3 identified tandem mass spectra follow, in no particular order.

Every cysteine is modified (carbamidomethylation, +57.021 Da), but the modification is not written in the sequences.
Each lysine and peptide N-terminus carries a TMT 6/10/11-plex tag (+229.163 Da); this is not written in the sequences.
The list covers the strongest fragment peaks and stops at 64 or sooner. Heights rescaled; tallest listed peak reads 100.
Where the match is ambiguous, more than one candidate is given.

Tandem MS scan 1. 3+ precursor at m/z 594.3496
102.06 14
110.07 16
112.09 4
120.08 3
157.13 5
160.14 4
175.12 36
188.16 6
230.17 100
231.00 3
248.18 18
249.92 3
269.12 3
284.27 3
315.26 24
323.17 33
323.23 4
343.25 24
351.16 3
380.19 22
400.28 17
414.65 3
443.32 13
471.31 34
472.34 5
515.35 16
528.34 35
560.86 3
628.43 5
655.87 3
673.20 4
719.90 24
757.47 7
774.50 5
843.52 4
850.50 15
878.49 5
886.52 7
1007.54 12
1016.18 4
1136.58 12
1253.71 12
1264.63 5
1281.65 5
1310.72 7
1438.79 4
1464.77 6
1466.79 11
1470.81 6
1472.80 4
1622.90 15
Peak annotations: y1 +R at 175.12, y3^2 +IK at 323.23, y4 +E at 774.50, y9 at 1253.71, y10 +G at 1310.72, y10^2 at 655.87, y12 +GA at 1438.79, y12^2 at 719.90, b1 +L at 343.25, b2 +G at 400.28, b3 +A at 471.31, b4 +G at 528.34, b8 at 878.49, b9 +E at 1007.54, b10 +E at 1136.58, y2-NH3 at 515.35, y3-NH3 at 628.43, y4-NH3 at 757.47, y5-NH3 at 886.52, a1 at 315.26, a3 at 443.32, a8 at 850.50, E immonium at 102.06, R-NH3 immonium at 112.09, intact tag at 230.17
Interpretation: LGAGPD(-h2o)GVEEIKR
Conf.: probable
Mods: dehydration on D6
Calculated monoisotopic mass: 1780.0249 Da
Precursor error: +1.2 ppm
Protein's organism: Homo sapiens

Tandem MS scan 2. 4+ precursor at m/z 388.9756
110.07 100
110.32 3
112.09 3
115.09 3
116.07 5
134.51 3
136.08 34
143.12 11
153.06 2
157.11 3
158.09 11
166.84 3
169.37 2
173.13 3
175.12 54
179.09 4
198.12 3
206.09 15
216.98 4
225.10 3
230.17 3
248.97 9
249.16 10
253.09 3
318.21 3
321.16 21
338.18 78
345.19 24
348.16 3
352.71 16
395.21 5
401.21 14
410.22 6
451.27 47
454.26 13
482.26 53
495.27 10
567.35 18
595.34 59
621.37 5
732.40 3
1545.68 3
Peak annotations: y1 +R at 175.12, y2 +Y at 338.18, y3 +I at 451.27, y5 +GI at 621.37, b1 +D at 345.19, b2 +H at 482.26, b3 +L at 595.34, b4 +H at 732.40, b5^2 +S at 410.22, b7^2 +LG at 495.27, y1-H2O at 157.11, y1-NH3 at 158.09, y2-NH3 at 321.16, b5-H2O^2 at 401.21, a2 at 454.26, a3 at 567.35, internal HS at 225.10, internal HSLG at 395.21, H immonium at 110.07, R-NH3 immonium at 112.09, Y immonium at 136.08, intact tag at 230.17
Interpretation: DHLHSLGIIYR
Conf.: confident
Mods: only the fixed ones
Calculated monoisotopic mass: 1551.8725 Da
Precursor error: +0.5 ppm
Cleavage: one end was not made by the enzyme

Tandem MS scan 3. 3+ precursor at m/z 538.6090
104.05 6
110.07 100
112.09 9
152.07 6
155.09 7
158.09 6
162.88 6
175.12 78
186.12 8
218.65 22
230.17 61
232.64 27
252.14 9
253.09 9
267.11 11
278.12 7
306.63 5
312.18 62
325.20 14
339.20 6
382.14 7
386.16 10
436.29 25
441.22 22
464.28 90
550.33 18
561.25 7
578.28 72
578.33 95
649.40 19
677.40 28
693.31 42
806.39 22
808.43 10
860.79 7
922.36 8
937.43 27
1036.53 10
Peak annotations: y1 +R at 175.12, y2 +H at 312.18, y3 +E at 441.22, y4 +H at 578.28, y5 +D at 693.31, y6 +I at 806.39, y7 +M at 937.43, b2 +PH at 464.28, b2^2 at 232.64, b3 +N at 578.33, b4 +V at 677.40, b4^2 at 339.20, b5 +M at 808.43, y1-NH3 at 158.09, y4-NH3 at 561.25, a2 at 436.29, a3 at 550.33, a4 at 649.40, internal DH at 253.09, internal HE at 267.11, internal DHE at 382.14, M immonium at 104.05, H immonium at 110.07, R-NH3 immonium at 112.09, intact tag at 230.17
Interpretation: PHNVMIDHEHR
Conf.: confident
Mods: only the fixed ones
Calculated monoisotopic mass: 1612.8095 Da
Precursor error: -2.7 ppm

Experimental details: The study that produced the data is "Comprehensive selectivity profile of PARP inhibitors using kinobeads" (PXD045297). The specimen is from Homo sapiens. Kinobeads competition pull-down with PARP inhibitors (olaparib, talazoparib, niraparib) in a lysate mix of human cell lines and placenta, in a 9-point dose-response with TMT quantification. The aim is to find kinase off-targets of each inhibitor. Lysate mix (HEK293, K-562, placenta, HepG2) incubated with kinobeads and inhibitor dose series (30 uM start, 5-fold dilution); TMT labelled, no offline fractionation, Orbitrap LC-MS/MS. Protein digestion was performed with trypsin.